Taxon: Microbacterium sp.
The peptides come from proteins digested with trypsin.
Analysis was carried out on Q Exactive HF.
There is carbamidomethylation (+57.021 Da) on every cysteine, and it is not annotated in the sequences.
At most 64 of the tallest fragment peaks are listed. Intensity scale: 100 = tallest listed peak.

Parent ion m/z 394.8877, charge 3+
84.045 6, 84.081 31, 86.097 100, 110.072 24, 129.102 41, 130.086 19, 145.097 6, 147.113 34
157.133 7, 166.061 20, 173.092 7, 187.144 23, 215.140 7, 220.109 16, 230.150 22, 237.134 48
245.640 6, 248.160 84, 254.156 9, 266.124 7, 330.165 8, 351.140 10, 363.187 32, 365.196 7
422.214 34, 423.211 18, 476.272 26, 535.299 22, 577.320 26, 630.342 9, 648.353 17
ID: VHQGLATLDTK - 99%
PTMs: none
Chemical formula: C51H87N15O17
Theoretical neutral mass: 1181.6404 Da
Error: +0.7 ppm
Share of listed intensity explained: 87%
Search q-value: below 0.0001
Residues the ladder does not order: V1-H2
What each peak is:
147.113  y1
248.160  y2
363.187  y3
476.272  y4
577.320  y5
648.353  y6
237.134  b2
365.196  b3
422.214  b4
535.299  b5
129.102  y1-H2O
130.086  y1-NH3
230.150  y2-H2O
173.092  y3-H2O++
630.342  y6-H2O
187.144  TL-CO internal
215.140  TL internal
266.124  HQ internal
330.165  TLD internal
84.045  Imm-Q-NH3
84.081  Imm-K-NH3
86.097  Imm-L/I
110.072  Imm-H